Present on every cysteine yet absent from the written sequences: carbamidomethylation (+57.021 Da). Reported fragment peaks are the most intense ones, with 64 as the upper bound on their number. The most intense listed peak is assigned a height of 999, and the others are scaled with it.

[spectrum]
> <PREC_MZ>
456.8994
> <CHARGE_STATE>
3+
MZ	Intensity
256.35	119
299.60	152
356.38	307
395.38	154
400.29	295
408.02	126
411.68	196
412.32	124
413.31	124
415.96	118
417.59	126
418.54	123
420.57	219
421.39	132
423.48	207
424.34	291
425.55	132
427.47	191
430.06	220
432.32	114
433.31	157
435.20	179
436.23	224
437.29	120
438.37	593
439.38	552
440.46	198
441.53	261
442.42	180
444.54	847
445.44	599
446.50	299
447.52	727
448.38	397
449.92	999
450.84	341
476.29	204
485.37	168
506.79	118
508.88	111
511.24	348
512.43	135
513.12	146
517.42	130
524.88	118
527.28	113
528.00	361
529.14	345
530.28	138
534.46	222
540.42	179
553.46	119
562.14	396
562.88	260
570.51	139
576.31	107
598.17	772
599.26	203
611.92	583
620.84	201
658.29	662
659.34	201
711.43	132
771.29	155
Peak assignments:
511.24 → y4
598.17 → y5
299.60 → y5²⁺
711.43 → y6
356.38 → y6²⁺
485.37 → y8²⁺
400.29 → b3
658.29 → b5
771.29 → b6
562.14 → b9²⁺
611.92 → b10²⁺
512.43 → y4+i
599.26 → y5+i
659.34 → b5+i
Call: RQDEELSHQVK, 99%
Modifications: none
Chemical formula: C56H93N19O21
Theoretical neutral mass: 1367.6793 Da
Explained intensity: 27%
Bond coverage: 6 of 10
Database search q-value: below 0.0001
Residues whose order the peaks leave open: R1-D3, H8-Q9

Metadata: Species sampled: Magallana gigas. Conditions of this sample: material: gill mitochondria; extract: phosphoprotein-enriched mitochondrial proteins. Cleaved with trypsin. MS2 resolution: low (0.5 m/z tolerance).